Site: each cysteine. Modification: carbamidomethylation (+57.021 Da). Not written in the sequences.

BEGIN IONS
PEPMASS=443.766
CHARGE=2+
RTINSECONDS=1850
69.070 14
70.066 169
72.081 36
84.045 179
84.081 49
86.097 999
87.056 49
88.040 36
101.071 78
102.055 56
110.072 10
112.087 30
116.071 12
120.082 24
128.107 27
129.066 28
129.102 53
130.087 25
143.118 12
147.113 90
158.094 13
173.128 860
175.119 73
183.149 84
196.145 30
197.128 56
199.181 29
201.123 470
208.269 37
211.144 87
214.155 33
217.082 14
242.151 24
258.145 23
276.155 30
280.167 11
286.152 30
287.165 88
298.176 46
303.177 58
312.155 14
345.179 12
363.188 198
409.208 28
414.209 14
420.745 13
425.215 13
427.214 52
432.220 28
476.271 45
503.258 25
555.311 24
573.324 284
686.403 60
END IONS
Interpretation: SILLPSEK - 0.55; alternatively SILPLSEK - 0.35
Two adjacent residues could be the other way round.
Observed mass: 885.517 Da
What each peak is (top candidate):
y1	147.113
y2	276.155
y3	363.188
y5	573.324
y5^2+	287.165
y6	686.403
b2	201.123
y1-18	129.102
y1-17	130.087
y2-18	258.145
y3-18	345.179
y5-18	555.311
a2	173.128
int(LP-28)	183.149
int(LP)	211.144
int(SE)	217.082
int(LPS-18)	280.167
int(LPS)	298.176
immonium P	70.066
immonium E-18	84.045
immonium K-17	84.081
immonium L/I	86.097
immonium E	102.055

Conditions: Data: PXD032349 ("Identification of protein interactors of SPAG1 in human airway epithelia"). The sample was sourced from Homo sapiens. Proteolytic enzyme: trypsin. Instrument: Q Exactive HF (fragmentation by HCD).